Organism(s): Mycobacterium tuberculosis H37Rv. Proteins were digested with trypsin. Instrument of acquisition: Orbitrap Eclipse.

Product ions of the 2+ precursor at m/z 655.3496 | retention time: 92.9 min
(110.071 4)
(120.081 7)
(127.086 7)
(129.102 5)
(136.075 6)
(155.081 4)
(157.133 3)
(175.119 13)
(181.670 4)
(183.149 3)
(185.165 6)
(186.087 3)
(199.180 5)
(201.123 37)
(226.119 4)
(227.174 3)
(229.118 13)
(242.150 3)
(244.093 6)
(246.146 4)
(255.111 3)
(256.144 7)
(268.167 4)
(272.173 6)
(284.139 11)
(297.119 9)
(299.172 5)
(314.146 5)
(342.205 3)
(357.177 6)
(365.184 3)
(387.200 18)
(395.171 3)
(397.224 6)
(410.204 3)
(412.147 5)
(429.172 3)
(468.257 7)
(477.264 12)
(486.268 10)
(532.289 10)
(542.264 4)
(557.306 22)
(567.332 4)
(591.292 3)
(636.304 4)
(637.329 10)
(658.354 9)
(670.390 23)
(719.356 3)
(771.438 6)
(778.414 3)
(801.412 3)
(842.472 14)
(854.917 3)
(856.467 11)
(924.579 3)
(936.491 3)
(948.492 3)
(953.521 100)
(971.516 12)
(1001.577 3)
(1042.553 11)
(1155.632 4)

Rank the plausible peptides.
DLQPWLAVPDR, high, 99%

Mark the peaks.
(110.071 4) [unassigned]
(120.081 7) [unassigned]
(127.086 7) [unassigned]
(129.102 5) [unassigned]
(136.075 6) [unassigned]
(155.081 4) [unassigned]
(157.133 3) [unassigned]
(175.119 13) [y1]
(181.670 4) [unassigned]
(183.149 3) [unassigned]
(185.165 6) [unassigned]
(186.087 3) [unassigned]
(199.180 5) [unassigned]
(201.123 37) [a2]
(226.119 4) [internal QP]
(227.174 3) [unassigned]
(229.118 13) [b2]
(242.150 3) [internal LQ]
(244.093 6) [unassigned]
(246.146 4) [unassigned]
(255.111 3) [unassigned]
(256.144 7) [internal PW-CO]
(268.167 4) [internal AVP]
(272.173 6) [unassigned]
(284.139 11) [internal PW]
(297.119 9) [unassigned]
(299.172 5) [unassigned]
(314.146 5) [unassigned]
(342.205 3) [unassigned]
(357.177 6) [b3]
(365.184 3) [unassigned]
(387.200 18) [y3]
(395.171 3) [unassigned]
(397.224 6) [internal PWL]
(410.204 3) [unassigned]
(412.147 5) [unassigned]
(429.172 3) [unassigned]
(468.257 7) [y4-H2O]
(477.264 12) [y8++]
(486.268 10) [y4]
(532.289 10) [y9-H2O++]
(542.264 4) [unassigned]
(557.306 22) [y5]
(567.332 4) [internal PWLAV]
(591.292 3) [unassigned]
(636.304 4) [unassigned]
(637.329 10) [unassigned]
(658.354 9) [unassigned]
(670.390 23) [y6]
(719.356 3) [unassigned]
(771.438 6) [unassigned]
(778.414 3) [unassigned]
(801.412 3) [unassigned]
(842.472 14) [unassigned]
(854.917 3) [unassigned]
(856.467 11) [y7]
(924.579 3) [unassigned]
(936.491 3) [y8-NH3]
(948.492 3) [unassigned]
(953.521 100) [y8]
(971.516 12) [unassigned]
(1001.577 3) [unassigned]
(1042.553 11) [unassigned]
(1155.632 4) [unassigned]